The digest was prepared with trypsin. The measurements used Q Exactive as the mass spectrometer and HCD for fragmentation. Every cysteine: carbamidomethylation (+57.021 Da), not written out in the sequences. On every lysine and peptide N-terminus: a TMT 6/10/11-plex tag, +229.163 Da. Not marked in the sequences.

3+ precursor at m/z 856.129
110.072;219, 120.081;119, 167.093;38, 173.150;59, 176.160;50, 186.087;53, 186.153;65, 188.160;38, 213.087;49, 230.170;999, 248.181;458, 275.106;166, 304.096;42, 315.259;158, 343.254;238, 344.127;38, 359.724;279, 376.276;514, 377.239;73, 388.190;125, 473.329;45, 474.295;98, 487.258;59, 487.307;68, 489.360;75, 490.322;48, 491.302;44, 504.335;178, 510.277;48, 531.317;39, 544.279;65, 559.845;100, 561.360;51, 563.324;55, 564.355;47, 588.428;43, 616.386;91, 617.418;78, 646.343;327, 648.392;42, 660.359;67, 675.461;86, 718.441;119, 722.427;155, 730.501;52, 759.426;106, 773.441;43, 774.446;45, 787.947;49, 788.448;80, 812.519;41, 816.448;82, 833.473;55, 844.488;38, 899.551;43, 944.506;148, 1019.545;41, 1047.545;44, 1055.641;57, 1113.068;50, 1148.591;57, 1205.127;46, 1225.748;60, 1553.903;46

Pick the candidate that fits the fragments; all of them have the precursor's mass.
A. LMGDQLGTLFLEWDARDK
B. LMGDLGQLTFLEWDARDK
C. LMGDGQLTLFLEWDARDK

Chosen: B (LMGDLGQLTFLEWDARDK).

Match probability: 99%
Marked peaks: 230.170 whole tag, 376.276 y1, 646.343 b4, 359.724 y4(2+), 343.254 b1, 315.259 a1, 944.506 b7, 120.081 Imm-F, 718.441 y4, 759.426 b5, 474.295 b2, 816.448 b6, 788.448 a6, 1148.591 y7, 833.473 y5, 510.277 y6(2+), 491.302 y2, 304.096 MGD internal, 1019.545 y6, 531.317 b3